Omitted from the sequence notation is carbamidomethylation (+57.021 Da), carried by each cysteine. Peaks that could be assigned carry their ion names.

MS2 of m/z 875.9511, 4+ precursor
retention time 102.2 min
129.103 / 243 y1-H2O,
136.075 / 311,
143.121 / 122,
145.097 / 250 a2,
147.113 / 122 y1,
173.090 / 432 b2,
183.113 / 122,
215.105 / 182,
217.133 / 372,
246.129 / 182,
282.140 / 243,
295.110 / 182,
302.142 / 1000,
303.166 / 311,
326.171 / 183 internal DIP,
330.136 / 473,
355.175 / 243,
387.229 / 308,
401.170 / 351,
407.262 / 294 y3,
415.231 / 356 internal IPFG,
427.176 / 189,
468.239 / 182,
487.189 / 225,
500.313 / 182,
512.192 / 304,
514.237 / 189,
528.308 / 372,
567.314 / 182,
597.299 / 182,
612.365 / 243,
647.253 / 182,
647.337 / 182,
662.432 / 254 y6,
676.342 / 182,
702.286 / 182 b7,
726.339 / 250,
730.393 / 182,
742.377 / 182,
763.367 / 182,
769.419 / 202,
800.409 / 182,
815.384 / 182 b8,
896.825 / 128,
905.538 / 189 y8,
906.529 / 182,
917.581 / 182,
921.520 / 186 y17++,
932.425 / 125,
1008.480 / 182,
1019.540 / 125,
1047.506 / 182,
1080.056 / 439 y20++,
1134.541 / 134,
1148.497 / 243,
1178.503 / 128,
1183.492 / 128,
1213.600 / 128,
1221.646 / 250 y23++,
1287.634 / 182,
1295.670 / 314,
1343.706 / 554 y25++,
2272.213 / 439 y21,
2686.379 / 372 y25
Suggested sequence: TAEAVDDIPFGIISDDAGFSKFEVAKDGVVLFK
How sure: 90%
Molecular formula: C161H246N36O51
Monoisotopic mass: 3499.7763 Da
Explained intensity: 31%
Bonds covered: 11 of 32
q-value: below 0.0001
Measured neutral mass: 3499.775 Da
Stretches of unproven order: T1-A2, E3-D7, P9-F10, G11-I12, S14-D16, A17-A25, K26-D27, G28-V30, L31-F32

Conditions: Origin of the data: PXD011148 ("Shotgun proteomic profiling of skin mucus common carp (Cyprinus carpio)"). Species sampled: Cyprinus carpio. Sample conditions: material: skin mucus; treatment: Ichthyophthirius multifiliis exposure by cohabitation; time: 1 day post-exposure; group: exposed 1 day. The peptides result from digestion with trypsin. Tandem mass spectra were obtained on TripleTOF 5600.